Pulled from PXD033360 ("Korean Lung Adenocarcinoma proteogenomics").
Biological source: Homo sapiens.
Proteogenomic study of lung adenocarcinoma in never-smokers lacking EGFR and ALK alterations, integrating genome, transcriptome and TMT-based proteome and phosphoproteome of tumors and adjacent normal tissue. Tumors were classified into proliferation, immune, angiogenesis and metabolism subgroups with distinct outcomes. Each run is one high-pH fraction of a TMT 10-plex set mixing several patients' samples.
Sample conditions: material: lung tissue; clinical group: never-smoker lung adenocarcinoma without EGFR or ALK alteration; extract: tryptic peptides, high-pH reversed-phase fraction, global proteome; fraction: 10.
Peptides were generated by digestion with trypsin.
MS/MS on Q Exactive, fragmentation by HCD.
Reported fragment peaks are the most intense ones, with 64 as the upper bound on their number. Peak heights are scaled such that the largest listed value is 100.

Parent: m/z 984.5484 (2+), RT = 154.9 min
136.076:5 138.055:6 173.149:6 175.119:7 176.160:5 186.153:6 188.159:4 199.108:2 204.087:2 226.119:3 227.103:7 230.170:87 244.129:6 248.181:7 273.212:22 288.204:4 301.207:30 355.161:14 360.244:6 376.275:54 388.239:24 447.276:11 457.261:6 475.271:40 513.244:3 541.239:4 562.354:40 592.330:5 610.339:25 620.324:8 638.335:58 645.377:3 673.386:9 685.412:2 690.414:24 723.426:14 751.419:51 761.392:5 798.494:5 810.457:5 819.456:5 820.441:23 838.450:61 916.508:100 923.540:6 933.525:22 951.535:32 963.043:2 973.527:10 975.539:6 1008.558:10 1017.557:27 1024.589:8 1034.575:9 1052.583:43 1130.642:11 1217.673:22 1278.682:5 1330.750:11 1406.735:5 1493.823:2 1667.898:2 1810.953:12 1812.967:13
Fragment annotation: 376.275 -> y1, 562.354 -> y2, 690.414 -> y3, 819.456 -> y4, 916.508 -> y5, 1017.557 -> y6, 1130.642 -> y7, 1217.673 -> y8, 1330.750 -> y9, 1493.823 -> y10, 1667.898 -> y12, 301.207 -> b1, 388.239 -> b2, 475.271 -> b3, 638.335 -> b4, 751.419 -> b5, 838.450 -> b6, 951.535 -> b7, 1052.583 -> b8, 1278.682 -> b10, 1406.735 -> b11, 673.386 -> y3-17, 457.261 -> b3-18, 620.324 -> b4-18, 820.441 -> b6-18, 933.525 -> b7-18, 1034.575 -> b8-18, 273.212 -> a1, 360.244 -> a2, 447.276 -> a3, 610.339 -> a4, 723.426 -> a5, 810.457 -> a6, 923.540 -> a7, 1024.589 -> a8, 975.539 -> prec-18^2, 199.108 -> internal TP, 227.103 -> internal PE, 355.161 -> internal PEQ, 541.239 -> internal PEQW, 136.076 -> imm. Y, 230.170 -> whole tag
Rank 1: (+229.16)-ASSYLSLTPEQWK(+229.16)
Certainty: 99%
Backbone bonds with an ion: 12 of 12 | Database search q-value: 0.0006 | Measured neutral mass: 1967.082 Da | Order taken from the database: none